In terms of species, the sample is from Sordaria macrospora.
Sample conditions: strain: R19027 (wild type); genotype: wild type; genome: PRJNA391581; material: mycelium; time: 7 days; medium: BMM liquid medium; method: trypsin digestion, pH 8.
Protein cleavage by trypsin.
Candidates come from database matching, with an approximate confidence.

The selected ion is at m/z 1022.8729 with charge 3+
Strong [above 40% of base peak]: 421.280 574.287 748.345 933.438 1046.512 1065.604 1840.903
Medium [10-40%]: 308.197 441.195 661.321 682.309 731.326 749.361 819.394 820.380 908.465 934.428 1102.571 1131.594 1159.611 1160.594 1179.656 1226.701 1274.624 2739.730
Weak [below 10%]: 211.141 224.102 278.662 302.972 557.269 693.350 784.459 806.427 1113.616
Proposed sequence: LYLTDLSPPIIPSGPDLDLINASSPTSNR
Certainty: 0.90
Precursor error: +1.6 ppm | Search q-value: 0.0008 | Protein match: NAD-dependent epimerase/dehydratase domain-containing protein (SMACR_09186, A0A8S8ZFX3) | Position in protein: 36-64 | Organism: Sordaria macrospora | Neutral mass: 3065.597 Da | Peptide ends: one end was not made by the enzyme
Peak identities: {"internal PI": 211.141, "internal PPI": 308.197, "internal PPII": 421.280, "internal PDLD": 441.195, "y5-NH3": 557.269, "y5": 574.287, "y6": 661.321, "y7-NH3": 731.326, "y7": 748.345, "b7": 806.427, "y8": 819.394, "y9": 933.438, "y10": 1046.512, "b10": 1113.616, "y11": 1159.611, "b11": 1226.701, "y12": 1274.624, "y18": 1840.903}